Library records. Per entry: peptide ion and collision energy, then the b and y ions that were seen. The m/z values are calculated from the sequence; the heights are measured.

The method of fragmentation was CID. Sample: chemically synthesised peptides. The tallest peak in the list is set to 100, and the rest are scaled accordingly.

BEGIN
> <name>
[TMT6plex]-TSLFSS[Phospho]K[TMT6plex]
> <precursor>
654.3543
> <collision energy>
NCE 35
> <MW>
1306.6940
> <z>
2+
mass/charge  intensity  annotation
376.28  100  y1
531.33  37  b3
678.40  35  b4
630.31  22  y3
765.43  20  b5
489.25  15  y6++
331.22  13  b1
777.37  13  y4
418.25  12  b2
445.73  12  y5++
977.49  12  y6
543.27  10  y2
890.46  7  y5
932.43  6  b6
END

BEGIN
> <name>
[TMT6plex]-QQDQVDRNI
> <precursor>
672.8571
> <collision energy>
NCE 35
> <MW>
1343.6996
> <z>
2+
mass/charge  intensity  annotation
616.34  100  y5
601.31  62  b3
744.40  44  y6
943.47  37  b6
607.31  36  b8++
402.25  25  y3
550.29  20  b7++
828.44  10  b5
729.37  8  b4
358.23  6  b1
987.49  5  y8
486.29  4  b2
859.43  4  y7
517.27  2  y4
END

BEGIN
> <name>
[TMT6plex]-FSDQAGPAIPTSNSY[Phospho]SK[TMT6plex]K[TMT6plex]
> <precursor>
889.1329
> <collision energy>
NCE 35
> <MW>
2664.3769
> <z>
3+
mass/charge  intensity  annotation
775.41  100  y9++
1116.59  93  b9
579.30  63  b3
835.41  54  b6
1003.50  51  b8
778.39  29  b5
1549.80  28  y9
726.88  22  y8++
831.95  22  y10++
944.50  21  y13++
676.35  19  y7++
707.36  18  b4
867.47  14  y11++
1145.56  14  b17++
915.99  11  y12++
376.28  10  y1
980.02  10  y14++
575.82  9  y5++
820.57  8  y3
377.24  7  b1
1452.75  7  y8
632.84  6  y6++
733.53  5  y2
1150.63  5  y5
464.27  4  b2
1101.56  4  y16++
1264.67  4  y6
1314.69  4  b11
410.79  3  y3++
932.47  3  b7
1063.60  3  y4
1351.70  3  y7
367.27  2  y2++
532.30  2  y4++
1044.05  2  y15++
1401.72  2  b12
1515.76  2  b13
1213.64  1  b10
END

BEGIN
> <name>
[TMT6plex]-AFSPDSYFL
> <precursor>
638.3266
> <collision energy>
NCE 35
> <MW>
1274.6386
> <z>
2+
mass/charge  intensity  annotation
997.48  100  b7
279.17  30  y2
535.31  8  b3
834.42  8  b6
442.23  5  y3
448.28  5  b2
529.27  5  y4
741.35  5  y6
747.39  3  b5
828.38  3  y7
1144.55  3  b8
END

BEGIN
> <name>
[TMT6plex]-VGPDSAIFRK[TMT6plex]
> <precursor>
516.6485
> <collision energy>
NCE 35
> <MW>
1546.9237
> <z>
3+
mass/charge  intensity  annotation
475.80  100  y6++
598.34  55  b4
610.35  28  y9++
756.41  10  b6
376.28  9  y1
329.24  7  b1
581.84  5  y8++
386.26  4  b2
586.83  4  b9++
869.49  4  b7
685.37  3  b5
340.23  1  y3++
432.29  1  y5++
533.32  1  y7++
792.53  1  y4
END

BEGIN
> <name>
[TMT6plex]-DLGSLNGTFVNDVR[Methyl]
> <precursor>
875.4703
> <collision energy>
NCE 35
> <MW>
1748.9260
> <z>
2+
mass/charge  intensity  annotation
1462.74  100  b12
288.20  52  y2
345.20  18  b1
829.46  18  b6
921.48  17  y8
1292.66  16  y12
1035.52  15  y9
1405.74  15  y13
602.33  14  b4
715.42  14  b5
987.53  11  b8
1233.67  11  b10
458.28  9  b2
1134.60  9  b9
515.30  8  b3
1148.61  7  y10
1235.64  7  y11
1561.81  7  b13
763.41  6  y6
886.48  5  b7
1347.71  4  b11
574.81  3  y10++
616.34  3  y5
517.27  2  y4
864.46  2  y7
403.23  1  y3
END

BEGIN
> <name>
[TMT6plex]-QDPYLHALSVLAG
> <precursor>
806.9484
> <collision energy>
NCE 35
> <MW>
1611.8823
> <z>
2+
mass/charge  intensity  annotation
733.91  100  b11++
769.43  59  b12++
584.32  41  b8++
627.84  30  b9++
527.78  21  b7++
677.37  18  b10++
492.26  12  b6++
846.46  8  b5
983.51  7  b6
358.23  5  b1
767.44  4  y8
1167.64  4  b8
570.31  3  b3
1054.55  3  b7
473.26  1  b2
570.82  1  y11++
END

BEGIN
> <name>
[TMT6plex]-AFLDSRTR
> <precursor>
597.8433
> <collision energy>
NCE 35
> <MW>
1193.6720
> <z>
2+
mass/charge  intensity  annotation
519.30  100  y4
676.39  59  b4
510.79  12  b7++
301.21  5  b1
561.36  5  b3
1020.57  5  b7
448.28  3  b2
460.26  3  b6++
894.48  3  y7
276.17  2  y2
634.33  2  y5
763.42  2  b5
919.52  2  b6
175.12  1  y1
447.74  1  y7++
747.41  1  y6
END

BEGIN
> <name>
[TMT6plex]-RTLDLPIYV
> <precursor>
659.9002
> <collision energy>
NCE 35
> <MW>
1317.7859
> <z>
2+
mass/charge  intensity  annotation
601.36  100  b8++
519.83  53  b7++
715.43  49  b4
463.29  40  b6++
1038.65  28  b7
604.37  26  y5
828.51  22  b5
358.22  18  b4++
487.32  16  b2
281.15  11  y2
491.29  10  y4
414.76  9  b5++
1201.71  2  b8
386.27  1  b1
END

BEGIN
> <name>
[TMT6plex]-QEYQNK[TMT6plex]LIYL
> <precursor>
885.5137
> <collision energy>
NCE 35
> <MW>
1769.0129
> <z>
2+
mass/charge  intensity  annotation
738.43  100  b8++
681.89  67  b7++
819.97  28  b9++
625.35  27  b6++
487.27  6  b2
1283.76  5  y8
778.39  4  b4
358.23  3  b1
650.33  3  b3
992.63  3  y6
1412.80  3  y9
892.44  2  b5
1120.69  2  y7
878.59  1  y5
END

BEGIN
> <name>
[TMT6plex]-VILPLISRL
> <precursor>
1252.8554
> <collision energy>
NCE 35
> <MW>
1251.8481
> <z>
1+
mass/charge  intensity  annotation
555.41  100  b3
1121.76  58  b8
765.54  56  b5
878.63  53  b6
442.32  47  b2
965.66  23  b7
698.46  18  y6
652.46  11  b4
811.54  11  y7
924.62  6  y8
488.32  2  y4
END

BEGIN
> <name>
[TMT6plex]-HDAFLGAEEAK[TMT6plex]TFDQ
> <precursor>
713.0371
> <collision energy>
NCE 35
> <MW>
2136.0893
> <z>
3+
mass/charge  intensity  annotation
814.45  100  b11++
938.51  67  y6
635.82  48  b10++
864.97  40  b12++
535.78  37  b8++
600.30  36  b9++
996.02  33  b14++
510.22  22  y4
867.48  18  y5
471.26  16  b7++
662.83  15  y10++
407.23  13  b5++
435.74  12  b6++
813.45  12  b5
553.29  9  b3
262.10  7  y2
409.17  7  y3
534.28  6  y7++
700.36  6  b4
1067.56  6  y7
482.26  4  b2
634.32  4  y9++
870.47  4  b6
941.50  4  b7
1070.55  4  b8
1196.60  4  y8
350.68  3  b4++
469.76  3  y6++
792.91  3  y12++
885.94  3  y14++
1267.64  1  y9
1270.63  1  b10
1324.66  1  y10
END